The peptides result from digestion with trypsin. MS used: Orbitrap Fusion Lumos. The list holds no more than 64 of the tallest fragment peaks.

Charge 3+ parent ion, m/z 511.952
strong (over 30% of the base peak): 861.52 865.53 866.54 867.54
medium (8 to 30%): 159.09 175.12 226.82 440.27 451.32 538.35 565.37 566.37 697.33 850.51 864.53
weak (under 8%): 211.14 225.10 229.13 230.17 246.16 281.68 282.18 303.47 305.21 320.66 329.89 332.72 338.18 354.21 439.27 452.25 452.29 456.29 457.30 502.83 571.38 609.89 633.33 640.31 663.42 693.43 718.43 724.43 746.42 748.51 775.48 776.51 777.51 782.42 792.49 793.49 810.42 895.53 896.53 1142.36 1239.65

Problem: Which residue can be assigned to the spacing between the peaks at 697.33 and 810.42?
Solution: Gap of 113.09 observed, consistent with residue mass 113.08 for leucine or isoleucine (L/I).

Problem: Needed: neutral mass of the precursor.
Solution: The value is 1532.834 Da, the product of (m/z − 1.00728) and 3.

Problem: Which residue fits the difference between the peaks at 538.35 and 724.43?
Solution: A residue mass of 186.08, that of tryptophan (W), matches the observed gap of 186.08.

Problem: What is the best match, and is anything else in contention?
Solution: [TMTpro]-M[Oxidation]MGGLWSK[TMTpro]
Match probability: 0.95

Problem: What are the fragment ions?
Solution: 538.35: y2, 697.33: b4, 159.09: immonium W, 451.32: y1, 452.25: b1, 633.33: b4-CH4SO, 810.42: b5, 724.43: y3, 746.42: b5-CH4SO, 782.42: a5, 354.21: y3-NH3++, 305.21: tag ion, 640.31: b3

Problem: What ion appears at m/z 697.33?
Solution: The peak at m/z 697.33 is b4: the first 4 residues (MMGG), charge 1+.